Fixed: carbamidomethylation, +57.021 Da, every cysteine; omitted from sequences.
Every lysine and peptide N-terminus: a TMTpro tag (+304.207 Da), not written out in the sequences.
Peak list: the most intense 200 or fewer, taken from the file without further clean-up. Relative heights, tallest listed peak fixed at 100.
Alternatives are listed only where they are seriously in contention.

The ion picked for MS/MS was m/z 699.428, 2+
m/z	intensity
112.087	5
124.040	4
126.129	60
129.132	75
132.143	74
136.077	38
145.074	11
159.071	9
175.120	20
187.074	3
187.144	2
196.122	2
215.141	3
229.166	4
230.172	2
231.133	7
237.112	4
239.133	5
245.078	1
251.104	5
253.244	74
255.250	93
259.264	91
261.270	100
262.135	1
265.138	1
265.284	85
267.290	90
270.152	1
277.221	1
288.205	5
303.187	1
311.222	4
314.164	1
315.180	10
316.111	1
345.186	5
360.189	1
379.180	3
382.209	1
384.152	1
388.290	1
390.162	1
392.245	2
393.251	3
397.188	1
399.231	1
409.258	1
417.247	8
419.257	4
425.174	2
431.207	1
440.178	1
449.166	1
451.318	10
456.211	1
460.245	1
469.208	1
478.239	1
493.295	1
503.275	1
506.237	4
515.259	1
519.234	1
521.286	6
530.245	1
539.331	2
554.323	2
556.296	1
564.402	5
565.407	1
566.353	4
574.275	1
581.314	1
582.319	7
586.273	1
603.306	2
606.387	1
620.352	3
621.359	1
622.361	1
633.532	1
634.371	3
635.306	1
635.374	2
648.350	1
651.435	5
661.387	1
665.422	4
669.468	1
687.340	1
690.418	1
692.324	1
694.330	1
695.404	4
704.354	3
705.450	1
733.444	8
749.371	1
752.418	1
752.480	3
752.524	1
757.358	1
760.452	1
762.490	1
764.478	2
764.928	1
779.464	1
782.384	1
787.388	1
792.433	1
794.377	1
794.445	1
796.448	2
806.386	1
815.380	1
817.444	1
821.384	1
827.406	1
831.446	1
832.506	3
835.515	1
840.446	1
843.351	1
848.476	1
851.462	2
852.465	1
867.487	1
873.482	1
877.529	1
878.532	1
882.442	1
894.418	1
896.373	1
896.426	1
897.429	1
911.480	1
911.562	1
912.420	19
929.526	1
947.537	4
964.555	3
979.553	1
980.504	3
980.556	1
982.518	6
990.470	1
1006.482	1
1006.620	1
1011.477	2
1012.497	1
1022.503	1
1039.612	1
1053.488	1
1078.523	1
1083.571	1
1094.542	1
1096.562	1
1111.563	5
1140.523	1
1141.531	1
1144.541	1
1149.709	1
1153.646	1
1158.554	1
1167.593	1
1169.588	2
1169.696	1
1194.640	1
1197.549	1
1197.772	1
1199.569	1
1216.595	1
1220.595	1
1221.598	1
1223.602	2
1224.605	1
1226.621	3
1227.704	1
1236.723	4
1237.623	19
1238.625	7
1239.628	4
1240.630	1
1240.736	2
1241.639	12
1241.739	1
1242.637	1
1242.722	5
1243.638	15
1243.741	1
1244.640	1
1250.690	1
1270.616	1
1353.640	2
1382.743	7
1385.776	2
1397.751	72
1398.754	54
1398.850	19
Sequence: SELVVDK
Confidence: good
Elemental formula: C50[13C]14H110N10[15N]4O19; Calculated mass: 1396.8423 Da; Intensity explained: 19%; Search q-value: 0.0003; Protein's organism: Cricetulus griseus; Precursor neutral mass: 1396.841 Da
Fragment matches: 129.13 = reporter | 132.14 = reporter | 126.13 = reporter | 451.32 = y1 | 733.44 = b4 | 521.29 = b2 | 947.54 = b6 | 665.42 = y3 | 566.35 = y2 | 634.37 = b3 | 832.51 = b5 | 392.25 = b1 | 764.48 = y4 | 635.37 = b3 isotope | 493.30 = a2 | 690.42 = parent-H2O²⁺ | 503.28 = b2-H2O | 1006.62 = y6 | 606.39 = a3 | 929.53 = b6-H2O
Probable second peptide in the scan: NYITADELR/2 at m/z 699.88, with 175.12 = y1 | 417.25 = y3 | 582.32 = b2 | 603.31 = y5 | 695.40 = b3 | 704.35 = y6 | 796.45 = b4 | 817.44 = y7 | 867.49 = b5 | 980.50 = y8 | 982.52 = b6

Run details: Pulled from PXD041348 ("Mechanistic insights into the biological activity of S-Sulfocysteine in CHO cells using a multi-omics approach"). Origin (species): Cricetulus griseus. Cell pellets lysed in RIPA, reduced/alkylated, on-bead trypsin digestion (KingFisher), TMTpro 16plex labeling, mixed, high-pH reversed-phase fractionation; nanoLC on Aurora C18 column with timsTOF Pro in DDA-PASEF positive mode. Sample details: run type: fraction series; strain: CHO-K1 GS; material: cells; extract: tryptic peptides, high pH reversed-phase fraction; fraction: fraction 2. The proteins had been digested by trypsin. MS/MS acquired on timsTOF Pro.